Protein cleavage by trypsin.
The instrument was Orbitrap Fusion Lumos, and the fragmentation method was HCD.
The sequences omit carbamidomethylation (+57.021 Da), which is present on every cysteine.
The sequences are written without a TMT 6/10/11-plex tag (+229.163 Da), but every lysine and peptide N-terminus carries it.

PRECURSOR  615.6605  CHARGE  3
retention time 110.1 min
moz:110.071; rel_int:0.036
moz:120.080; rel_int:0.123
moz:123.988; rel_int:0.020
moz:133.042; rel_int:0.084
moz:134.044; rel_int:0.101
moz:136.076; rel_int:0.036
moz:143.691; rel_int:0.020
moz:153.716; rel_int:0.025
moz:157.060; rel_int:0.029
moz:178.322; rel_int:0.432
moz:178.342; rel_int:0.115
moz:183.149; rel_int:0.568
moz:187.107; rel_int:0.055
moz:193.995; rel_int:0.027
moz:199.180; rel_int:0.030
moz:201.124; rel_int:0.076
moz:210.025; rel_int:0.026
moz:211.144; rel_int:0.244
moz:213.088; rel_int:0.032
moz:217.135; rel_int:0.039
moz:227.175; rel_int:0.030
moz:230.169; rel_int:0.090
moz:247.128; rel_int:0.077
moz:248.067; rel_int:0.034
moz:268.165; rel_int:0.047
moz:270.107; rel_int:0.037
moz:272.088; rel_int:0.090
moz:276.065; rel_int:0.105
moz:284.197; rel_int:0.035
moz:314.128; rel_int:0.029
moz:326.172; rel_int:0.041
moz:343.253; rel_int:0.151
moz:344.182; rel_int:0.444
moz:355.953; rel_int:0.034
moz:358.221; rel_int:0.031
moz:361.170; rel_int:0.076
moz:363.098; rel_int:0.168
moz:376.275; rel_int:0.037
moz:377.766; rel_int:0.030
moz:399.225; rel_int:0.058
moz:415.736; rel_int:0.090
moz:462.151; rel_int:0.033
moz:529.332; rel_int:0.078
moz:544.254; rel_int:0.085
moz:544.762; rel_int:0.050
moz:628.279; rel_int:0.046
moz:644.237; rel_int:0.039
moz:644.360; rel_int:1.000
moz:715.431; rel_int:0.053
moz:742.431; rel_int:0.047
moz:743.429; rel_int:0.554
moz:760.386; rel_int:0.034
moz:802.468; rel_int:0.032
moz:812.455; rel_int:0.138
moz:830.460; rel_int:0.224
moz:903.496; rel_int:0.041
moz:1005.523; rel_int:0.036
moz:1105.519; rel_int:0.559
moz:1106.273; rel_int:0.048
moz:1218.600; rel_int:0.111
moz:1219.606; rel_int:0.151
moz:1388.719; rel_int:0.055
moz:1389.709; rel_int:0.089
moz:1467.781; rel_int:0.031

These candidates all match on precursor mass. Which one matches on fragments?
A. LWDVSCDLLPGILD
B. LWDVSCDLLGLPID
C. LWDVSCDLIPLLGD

B, sequence LWDVSCDLLGLPID. Matched b and y ion counts: 9 for A, 11 for B and 8 for C.

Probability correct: 0.99
Labelled peaks: [(133.042, "imm(C(cam))"), (134.044, "y1"), (183.149, "int(LP-CO)"), (187.107, "int(VS)"), (199.180, "int(LL-CO)"), (211.144, "int(LP)"), (227.175, "int(LL)"), (230.169, "cleaved tag"), (247.128, "y2"), (268.165, "int(GLP)"), (276.065, "int(CD)"), (284.197, "int(LLG)"), (326.172, "y3-H2O"), (343.253, "b1"), (344.182, "y3"), (363.098, "int(SCD)"), (399.225, "int(DLLG)"), (529.332, "b2"), (644.360, "b3"), (715.431, "a4"), (743.429, "b4"), (802.468, "a5"), (812.455, "b5-H2O"), (830.460, "b5"), (1105.519, "b7"), (1218.600, "b8"), (1219.606, "b8+i"), (1388.719, "b10")]